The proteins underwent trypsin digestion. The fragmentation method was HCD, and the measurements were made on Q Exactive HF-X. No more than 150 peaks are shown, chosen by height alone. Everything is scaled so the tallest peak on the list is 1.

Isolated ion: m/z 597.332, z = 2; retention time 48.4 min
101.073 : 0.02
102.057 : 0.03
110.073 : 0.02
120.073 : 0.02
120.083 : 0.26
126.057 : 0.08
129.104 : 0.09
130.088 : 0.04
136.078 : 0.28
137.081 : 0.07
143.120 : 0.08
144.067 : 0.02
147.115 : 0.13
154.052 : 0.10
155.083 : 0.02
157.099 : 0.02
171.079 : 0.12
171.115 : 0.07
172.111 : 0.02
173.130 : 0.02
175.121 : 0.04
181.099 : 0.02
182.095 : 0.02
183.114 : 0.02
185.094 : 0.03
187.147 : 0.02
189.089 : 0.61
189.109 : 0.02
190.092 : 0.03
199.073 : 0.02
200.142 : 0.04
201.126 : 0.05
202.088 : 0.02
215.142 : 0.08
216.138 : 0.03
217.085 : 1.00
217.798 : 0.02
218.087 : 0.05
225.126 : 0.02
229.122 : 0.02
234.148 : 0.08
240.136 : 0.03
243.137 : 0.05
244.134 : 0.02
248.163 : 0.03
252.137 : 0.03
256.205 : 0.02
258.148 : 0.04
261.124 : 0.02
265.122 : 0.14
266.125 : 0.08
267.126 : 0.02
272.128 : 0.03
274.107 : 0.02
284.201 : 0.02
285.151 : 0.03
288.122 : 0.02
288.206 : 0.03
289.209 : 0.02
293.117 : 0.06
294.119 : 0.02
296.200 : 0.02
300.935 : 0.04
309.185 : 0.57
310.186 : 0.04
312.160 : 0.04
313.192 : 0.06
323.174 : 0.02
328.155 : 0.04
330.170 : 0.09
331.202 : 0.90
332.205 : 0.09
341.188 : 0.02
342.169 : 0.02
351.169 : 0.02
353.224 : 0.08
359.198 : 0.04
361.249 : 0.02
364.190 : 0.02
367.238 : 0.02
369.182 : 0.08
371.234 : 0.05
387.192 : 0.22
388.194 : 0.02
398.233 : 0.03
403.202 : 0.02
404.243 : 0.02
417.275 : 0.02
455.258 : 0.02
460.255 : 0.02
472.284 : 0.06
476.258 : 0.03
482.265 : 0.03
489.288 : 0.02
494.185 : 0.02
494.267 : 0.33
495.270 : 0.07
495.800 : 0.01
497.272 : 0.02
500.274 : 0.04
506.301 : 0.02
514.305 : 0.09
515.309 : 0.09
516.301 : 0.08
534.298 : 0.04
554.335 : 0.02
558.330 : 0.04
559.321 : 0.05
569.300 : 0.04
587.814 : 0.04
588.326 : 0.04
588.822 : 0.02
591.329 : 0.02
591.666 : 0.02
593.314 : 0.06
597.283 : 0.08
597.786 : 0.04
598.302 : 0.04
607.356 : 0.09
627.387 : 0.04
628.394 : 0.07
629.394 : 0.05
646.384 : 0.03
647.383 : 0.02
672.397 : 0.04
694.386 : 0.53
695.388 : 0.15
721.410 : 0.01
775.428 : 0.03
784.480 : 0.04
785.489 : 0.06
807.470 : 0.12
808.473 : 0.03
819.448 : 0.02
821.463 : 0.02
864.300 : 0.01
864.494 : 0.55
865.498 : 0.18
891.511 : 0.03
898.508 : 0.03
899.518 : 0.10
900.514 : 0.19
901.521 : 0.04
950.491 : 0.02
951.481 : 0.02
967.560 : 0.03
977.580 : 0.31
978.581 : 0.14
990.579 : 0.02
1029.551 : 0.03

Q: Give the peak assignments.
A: 102.057 E immonium | 129.104 y1-H2O | 130.088 y1-NH3 | 136.078 Y immonium | 137.081 Y immonium isotope | 143.120 internal LG-CO | 147.115 y1 | 157.099 internal PS-CO | 171.115 internal LG | 173.130 internal IS-CO | 183.114 internal IS-H2O | 185.094 internal PS | 189.089 a2 | 190.092 a2 isotope | 199.073 b2-H2O | 201.126 internal IS | 215.142 internal EL-CO | 216.138 y2-H2O | 217.085 b2 | 218.087 b2 isotope | 225.126 internal EL-H2O | 234.148 y2 | 240.136 internal GIS-H2O | 243.137 internal EL | 258.148 internal GIS | 261.124 internal YP | 284.201 internal LGI | 312.160 b3-H2O | 313.192 y3-H2O | 330.170 b3 | 331.202 y3 | 332.205 y3 isotope | 359.198 a4 | 364.190 internal SIY | 369.182 b4-H2O | 371.234 internal LGIS | 387.192 b4 | 388.194 b4 isotope | 404.243 y7^2+ | 472.284 a5 | 476.258 y4-H2O | 482.265 b5-H2O | 494.267 y4 | 495.270 y4 isotope | 500.274 b5 | 569.300 b6-H2O | 588.326 p-H2O^2+ | 607.356 y5 | 694.386 y6 | 695.388 y6 isotope | 807.470 y7 | 808.473 y7 isotope | 864.494 y8 | 865.498 y8 isotope | 977.580 y9 | 978.581 y9 isotope

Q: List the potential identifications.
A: SELGISIYPSK
Est. probability: 99%
Competing matches: none in contention
Probable co-eluting peptide: QPAAFNGIVGLKPTYGR/3 at m/z 597.00, with 175.121 y1 | 593.314 y5 | 721.410 y6 | 891.511 y8 | 990.579 y9